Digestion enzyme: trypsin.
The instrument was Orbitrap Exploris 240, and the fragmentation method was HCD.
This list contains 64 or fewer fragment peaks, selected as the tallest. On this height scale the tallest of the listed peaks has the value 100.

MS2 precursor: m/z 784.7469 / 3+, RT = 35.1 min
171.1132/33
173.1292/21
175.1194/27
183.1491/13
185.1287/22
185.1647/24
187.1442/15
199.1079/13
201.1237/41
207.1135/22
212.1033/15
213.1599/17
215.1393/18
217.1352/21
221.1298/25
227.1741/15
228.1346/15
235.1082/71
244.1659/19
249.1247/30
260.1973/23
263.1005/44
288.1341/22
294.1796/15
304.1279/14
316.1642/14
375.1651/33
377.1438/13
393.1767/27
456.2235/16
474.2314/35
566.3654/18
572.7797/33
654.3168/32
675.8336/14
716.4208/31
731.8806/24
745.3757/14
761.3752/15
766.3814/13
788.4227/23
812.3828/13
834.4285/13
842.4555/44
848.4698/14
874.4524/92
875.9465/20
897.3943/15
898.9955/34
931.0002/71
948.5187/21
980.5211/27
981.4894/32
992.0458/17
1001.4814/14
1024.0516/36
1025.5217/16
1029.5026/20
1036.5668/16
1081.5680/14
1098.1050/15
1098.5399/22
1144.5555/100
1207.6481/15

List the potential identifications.
ASFSVLGDILGSAM(ox)RDTQNLLK
Conf.: 99%

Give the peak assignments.
187.1442 [y3++], 244.1659 [y4++], 260.1973 [y2], 288.1341 [b3-H2O], 375.1651 [b4-H2O], 393.1767 [b4], 474.2314 [b5-H2O], 716.4208 [y6], 731.8806 [y13++], 761.3752 [b15++], 788.4227 [y14++], 842.4555 [y16-CH4SO++], 874.4524 [y16++], 898.9955 [y17-CH4SO++], 931.0002 [y17++], 980.5211 [y18++], 981.4894 [b19-H2O++], 992.0458 [y19-CH4SO++], 1024.0516 [y19++]

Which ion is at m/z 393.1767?
The identity of the m/z 393.1767 peak is b4: the first 4 residues (ASFS), charge 1+.

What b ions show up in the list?
b4 and b15.